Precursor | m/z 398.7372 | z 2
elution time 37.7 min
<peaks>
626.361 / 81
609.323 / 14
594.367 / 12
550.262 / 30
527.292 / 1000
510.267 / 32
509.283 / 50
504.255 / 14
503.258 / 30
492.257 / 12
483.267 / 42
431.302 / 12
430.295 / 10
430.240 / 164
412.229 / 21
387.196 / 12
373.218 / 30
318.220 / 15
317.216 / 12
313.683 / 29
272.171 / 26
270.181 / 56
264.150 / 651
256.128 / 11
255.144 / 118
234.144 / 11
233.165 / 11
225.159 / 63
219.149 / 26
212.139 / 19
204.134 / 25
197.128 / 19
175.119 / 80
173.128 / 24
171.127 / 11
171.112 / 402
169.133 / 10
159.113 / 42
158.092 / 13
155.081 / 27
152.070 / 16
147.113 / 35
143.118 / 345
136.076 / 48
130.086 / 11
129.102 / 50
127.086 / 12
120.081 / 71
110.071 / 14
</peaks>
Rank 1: GIVPGTPR
Certainty: 0.99
Modified residues: none
Chemical formula: C35H61N11O10
Calculated monoisotopic mass: 795.4603 Da
Explained intensity: 82%
Bonds covered: 6 of 7
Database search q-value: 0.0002
Protein's organism: Marchantia polymorpha
Fragment ions: PG-28 internal (127.086) | a2 (143.118) | PG internal (155.081) | y1-17 (158.092) | VP-28 internal (169.133) | b2 (171.112) | y1 (175.119) | VP internal (197.128) | y2-17 (255.144) | PGT internal (256.128) | y5(2+) (264.150) | b3 (270.181) | y2 (272.171) | y6(2+) (313.683) | y3 (373.218) | y4-18 (412.229) | y4 (430.240) | y5-18 (509.283) | y5-17 (510.267) | y5 (527.292) | y6 (626.361)

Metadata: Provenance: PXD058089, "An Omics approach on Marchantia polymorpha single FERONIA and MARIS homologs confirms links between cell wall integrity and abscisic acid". The sample originates from Marchantia polymorpha. Conditions of this sample: run type: fraction series; material: thallus with rhizoids; pooled conditions: Tak-1, Tak-2, Mpfer-1, Mpmri-1; extract: strong cation exchange fractionation; fraction: SCX fraction 7. Cleaved with trypsin. The mass spectrometer used was Q Exactive Plus, with HCD as the fragmentation method.